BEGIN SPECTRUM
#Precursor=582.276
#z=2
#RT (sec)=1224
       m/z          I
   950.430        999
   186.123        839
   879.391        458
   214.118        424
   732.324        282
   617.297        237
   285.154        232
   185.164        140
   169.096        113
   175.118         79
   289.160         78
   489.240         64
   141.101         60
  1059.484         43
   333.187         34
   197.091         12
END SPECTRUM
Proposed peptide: NVAFDQAENR (confident, 99%)
Mods: none; Formula: C48H74N16O18; Calculated mass: 1162.5367 Da; Bonds covered: 7 of 9; Neutral mass: 1162.537 Da
Labelled peaks:
| m/z | ion |
|---|---|
| 175.12 | y1 |
| 186.12 | a2 |
| 197.09 | b2-NH3 |
| 214.12 | b2 |
| 285.15 | b3 |
| 289.16 | y2 |
| 489.24 | y4 |
| 617.30 | y5 |
| 732.32 | y6 |
| 879.39 | y7 |
| 950.43 | y8 |

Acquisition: Recorded for this sample: organism: Homo sapiens; material: dental calculus (archaeological); extract: SP3 protein extraction, trypsin digest. For digestion, trypsin was used. Run on Q Exactive.